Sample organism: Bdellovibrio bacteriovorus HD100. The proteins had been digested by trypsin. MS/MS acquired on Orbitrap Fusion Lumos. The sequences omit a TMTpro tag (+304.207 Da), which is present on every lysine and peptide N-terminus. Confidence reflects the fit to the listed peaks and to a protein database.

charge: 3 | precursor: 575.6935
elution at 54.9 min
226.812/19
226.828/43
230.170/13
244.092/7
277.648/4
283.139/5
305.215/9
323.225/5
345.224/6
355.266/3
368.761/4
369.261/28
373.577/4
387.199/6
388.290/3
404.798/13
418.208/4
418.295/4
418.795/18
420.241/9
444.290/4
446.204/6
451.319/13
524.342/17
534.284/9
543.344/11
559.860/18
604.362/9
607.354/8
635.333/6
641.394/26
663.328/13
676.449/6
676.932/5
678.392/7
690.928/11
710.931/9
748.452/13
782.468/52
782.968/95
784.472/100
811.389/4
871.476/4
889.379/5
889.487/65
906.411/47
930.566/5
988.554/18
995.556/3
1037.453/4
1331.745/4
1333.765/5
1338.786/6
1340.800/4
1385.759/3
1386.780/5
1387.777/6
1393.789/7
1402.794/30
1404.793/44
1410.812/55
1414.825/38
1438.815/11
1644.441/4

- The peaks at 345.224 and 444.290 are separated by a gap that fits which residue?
  Delta = 99.066; match: valine (V) (residue mass 99.068).

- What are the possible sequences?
  KVPNAYVIGR
Estimated confidence: very strong, 99%

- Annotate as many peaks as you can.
  y8 = 889.487 | b1^2 = 369.261 | b6^2 = 641.394 | b2^2 = 418.795 | b5^2 = 559.860 | y9 = 988.554 | b4^2 = 524.342 | b7^2 = 690.928 | cleaved tag = 305.215 | y5 = 607.354 | y6 = 678.392 | y3 = 345.224 | int PNAY = 446.204 | int PNA = 283.139 | y4 = 444.290

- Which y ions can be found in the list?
  y3, y4, y5, y6, y8 and y9.

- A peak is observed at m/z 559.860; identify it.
  The ion at m/z 559.860 is b5^2, corresponding to the first 5 residues (KVPNA), charge 2+.

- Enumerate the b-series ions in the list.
  b1, b2, b4, b5, b6 and b7.

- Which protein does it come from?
  Poly(A) polymerase (pcnB, Q6MHS6), residues 74 to 83.